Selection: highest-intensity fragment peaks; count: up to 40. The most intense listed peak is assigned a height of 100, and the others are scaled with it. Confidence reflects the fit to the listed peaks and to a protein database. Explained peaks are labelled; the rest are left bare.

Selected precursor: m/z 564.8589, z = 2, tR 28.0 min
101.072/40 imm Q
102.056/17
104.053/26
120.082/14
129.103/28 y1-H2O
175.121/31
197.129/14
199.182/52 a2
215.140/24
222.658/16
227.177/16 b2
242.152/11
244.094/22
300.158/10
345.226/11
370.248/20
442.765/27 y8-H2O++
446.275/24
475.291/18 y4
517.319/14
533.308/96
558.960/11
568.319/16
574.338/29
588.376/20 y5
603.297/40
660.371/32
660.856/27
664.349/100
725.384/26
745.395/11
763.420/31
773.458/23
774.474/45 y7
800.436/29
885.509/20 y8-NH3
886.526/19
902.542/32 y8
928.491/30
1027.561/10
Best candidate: LLQSVINLTK (0.90)
PTMs: none; Formula: C51H93N13O15; Theoretical neutral mass: 1127.6914 Da; Mass error: +10.5 ppm; Bonds covered: 4 of 9; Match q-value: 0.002; Protein match: XRE family transcriptional regulator (C3Y92_15800, A0A4P6HPJ7); Observed mass: 1127.703 Da
Apparently also in the isolation window: KLQFGPEQVMSTVAR (3+), giving y1 at 175.121 | y3 at 345.226 | b3 at 370.248 | y4 at 446.275 | b4 at 517.319 | y5 at 533.308 | b5 at 574.338 | y6 at 664.349 | y7 at 763.420 | b7 at 800.436 | b8 at 928.491 | b9 at 1027.561

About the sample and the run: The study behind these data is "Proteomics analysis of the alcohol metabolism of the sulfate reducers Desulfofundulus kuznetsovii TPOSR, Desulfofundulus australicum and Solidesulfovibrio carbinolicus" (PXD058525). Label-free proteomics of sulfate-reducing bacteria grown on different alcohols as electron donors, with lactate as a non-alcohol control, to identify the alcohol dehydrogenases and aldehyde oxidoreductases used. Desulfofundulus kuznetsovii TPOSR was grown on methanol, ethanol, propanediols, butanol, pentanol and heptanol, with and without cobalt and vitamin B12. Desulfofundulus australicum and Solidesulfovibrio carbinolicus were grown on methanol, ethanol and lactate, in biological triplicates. Conditions of this sample: material: cells; genotype: wild type; treatment: electron donor: ethanol; dose: 20 mM; medium: sulfate basal medium with cobalt and vitamin B12; time: mid-exponential phase. Digestion of the proteins employed trypsin. The measurements used Orbitrap Exploris 480 as the mass spectrometer and HCD for fragmentation.